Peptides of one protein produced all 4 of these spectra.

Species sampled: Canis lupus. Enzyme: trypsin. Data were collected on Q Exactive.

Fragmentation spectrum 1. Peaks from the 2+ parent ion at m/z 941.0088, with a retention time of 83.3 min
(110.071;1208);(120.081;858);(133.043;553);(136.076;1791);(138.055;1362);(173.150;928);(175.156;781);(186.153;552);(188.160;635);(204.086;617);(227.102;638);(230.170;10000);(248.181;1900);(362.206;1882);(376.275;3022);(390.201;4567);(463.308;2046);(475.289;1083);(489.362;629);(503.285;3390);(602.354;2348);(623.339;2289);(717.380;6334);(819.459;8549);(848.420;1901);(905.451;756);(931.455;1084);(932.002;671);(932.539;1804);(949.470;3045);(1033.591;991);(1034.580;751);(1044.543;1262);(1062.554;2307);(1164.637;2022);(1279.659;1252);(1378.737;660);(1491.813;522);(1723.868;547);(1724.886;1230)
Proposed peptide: [TMT6plex]-C[Carbamidomethyl]LVDMTLPVC[Carbamidomethyl]SK[TMT6plex]
Estimated probability: 99%
Assignments:
- Imm-C(cam), 133.043
- whole tag, 230.170
- a1, 362.206
- y1, 376.275
- b1, 390.201
- y2, 463.308
- a2, 475.289
- b2, 503.285
- b3, 602.354
- y3, 623.339
- b4, 717.380
- y5, 819.459
- b5, 848.420
- b6-H2O, 931.455
- parent-H2O++, 932.002
- y6, 932.539
- b6, 949.470
- y7, 1033.591
- b7-H2O, 1044.543
- b7, 1062.554
- y8, 1164.637
- y9, 1279.659
- y10, 1378.737
- y11, 1491.813

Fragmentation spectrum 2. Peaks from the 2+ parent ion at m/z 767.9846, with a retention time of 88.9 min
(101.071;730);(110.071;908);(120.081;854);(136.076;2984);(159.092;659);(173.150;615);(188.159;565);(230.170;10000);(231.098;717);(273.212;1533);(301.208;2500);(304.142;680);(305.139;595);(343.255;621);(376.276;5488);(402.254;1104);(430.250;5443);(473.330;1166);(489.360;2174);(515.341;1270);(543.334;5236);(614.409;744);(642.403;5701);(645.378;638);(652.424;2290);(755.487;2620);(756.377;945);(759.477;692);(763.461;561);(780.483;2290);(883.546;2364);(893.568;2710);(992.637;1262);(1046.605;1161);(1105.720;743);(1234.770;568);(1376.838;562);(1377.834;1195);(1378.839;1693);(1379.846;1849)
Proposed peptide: [TMT6plex]-AELVIQYLK[TMT6plex]
Estimated probability: 99%
Assignments:
- Imm-Q, 101.071
- Imm-Y, 136.076
- whole tag, 230.170
- a1, 273.212
- b1, 301.208
- y1, 376.276
- a2, 402.254
- b2, 430.250
- y2, 489.360
- a3, 515.341
- b3, 543.334
- a4, 614.409
- b4, 642.403
- y3, 652.424
- b5, 755.487
- parent-NH3++, 759.477
- y4-NH3, 763.461
- y4, 780.483
- b6, 883.546
- y5, 893.568
- y6, 992.637
- b7, 1046.605
- y7, 1105.720
- y8, 1234.770

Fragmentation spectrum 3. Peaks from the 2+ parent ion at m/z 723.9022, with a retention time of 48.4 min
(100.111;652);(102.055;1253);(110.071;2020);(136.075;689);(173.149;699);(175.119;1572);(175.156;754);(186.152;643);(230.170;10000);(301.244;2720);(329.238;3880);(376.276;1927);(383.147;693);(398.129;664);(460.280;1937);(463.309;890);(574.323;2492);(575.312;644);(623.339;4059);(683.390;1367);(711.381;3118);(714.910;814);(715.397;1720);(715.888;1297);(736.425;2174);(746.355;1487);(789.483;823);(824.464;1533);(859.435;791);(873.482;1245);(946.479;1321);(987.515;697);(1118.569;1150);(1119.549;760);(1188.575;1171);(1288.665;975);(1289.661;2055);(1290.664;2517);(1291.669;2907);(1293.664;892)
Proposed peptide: [TMT6plex]-VMNHIC[Carbamidomethyl]SK[TMT6plex]
Estimated probability: 99%
Assignments:
- Imm-H, 110.071
- whole tag, 230.170
- a1, 301.244
- b1, 329.238
- y1, 376.276
- internal-MNH, 383.147
- b2, 460.280
- y2, 463.309
- b3, 574.323
- y3, 623.339
- a4, 683.390
- b4, 711.381
- parent-NH3++, 715.397
- y4, 736.425
- b5, 824.464
- y5, 873.482
- y6, 987.515
- y7, 1118.569

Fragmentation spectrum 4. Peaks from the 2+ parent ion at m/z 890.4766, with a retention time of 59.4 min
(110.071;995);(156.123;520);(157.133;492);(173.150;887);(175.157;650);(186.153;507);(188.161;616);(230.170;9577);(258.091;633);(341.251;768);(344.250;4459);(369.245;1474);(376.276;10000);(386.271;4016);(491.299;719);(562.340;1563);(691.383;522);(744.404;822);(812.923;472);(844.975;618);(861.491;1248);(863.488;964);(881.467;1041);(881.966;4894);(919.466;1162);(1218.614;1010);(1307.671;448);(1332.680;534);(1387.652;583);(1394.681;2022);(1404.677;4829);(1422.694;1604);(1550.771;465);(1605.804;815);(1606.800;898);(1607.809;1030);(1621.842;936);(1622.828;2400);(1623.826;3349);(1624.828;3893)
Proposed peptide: [TMT6plex]-RPC[Carbamidomethyl]FEGLEADK[TMT6plex]
Estimated probability: 99%
Assignments:
- whole tag, 230.170
- internal-PC[Carbamidomethyl], 258.091
- y1, 376.276
- b1, 386.271
- y2, 491.299
- y3, 562.340
- y4, 691.383
- y6, 861.491
- parent-H2O++, 881.467
- parent-NH3++, 881.966
- b5, 919.466
- b8, 1218.614
- b10-NH3, 1387.652
- y10, 1394.681
- b10, 1404.677

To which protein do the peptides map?
Afamin (AFM, A0A8I3NCZ8).

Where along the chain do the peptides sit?
CLVDMTLPVCSK (77-88), AELVIQYLK (206-214), VMNHICSK (284-291), RPCFEGLEADK (507-517).

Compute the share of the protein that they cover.
A total of 40 of 604 residues (7%).